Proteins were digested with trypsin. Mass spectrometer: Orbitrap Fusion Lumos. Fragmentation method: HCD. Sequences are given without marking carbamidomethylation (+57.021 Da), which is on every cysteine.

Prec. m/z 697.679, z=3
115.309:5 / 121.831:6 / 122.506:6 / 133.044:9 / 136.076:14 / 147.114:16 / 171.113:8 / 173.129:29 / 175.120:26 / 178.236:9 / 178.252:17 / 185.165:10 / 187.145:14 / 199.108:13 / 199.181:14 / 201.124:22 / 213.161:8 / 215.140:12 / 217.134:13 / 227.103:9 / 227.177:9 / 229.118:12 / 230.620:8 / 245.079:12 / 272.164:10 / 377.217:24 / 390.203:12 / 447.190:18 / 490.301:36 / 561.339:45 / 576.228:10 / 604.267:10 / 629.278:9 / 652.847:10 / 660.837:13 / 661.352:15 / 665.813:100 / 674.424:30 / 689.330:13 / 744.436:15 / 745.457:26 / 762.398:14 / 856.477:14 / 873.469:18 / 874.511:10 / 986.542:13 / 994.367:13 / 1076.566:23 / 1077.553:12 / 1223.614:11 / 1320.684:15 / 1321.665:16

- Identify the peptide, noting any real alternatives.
  SLASDEPAPFSDEALAITTR
Chance of being right: 99%

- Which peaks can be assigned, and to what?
  173.129 = a2, 175.120 = y1, 201.124 = b2, 272.164 = b3, 377.217 = y3, 447.190 = internal-PFSD, 490.301 = y4, 561.339 = y5, 674.424 = y6, 745.457 = y7, 874.511 = y8, 1076.566 = y10, 1320.684 = y12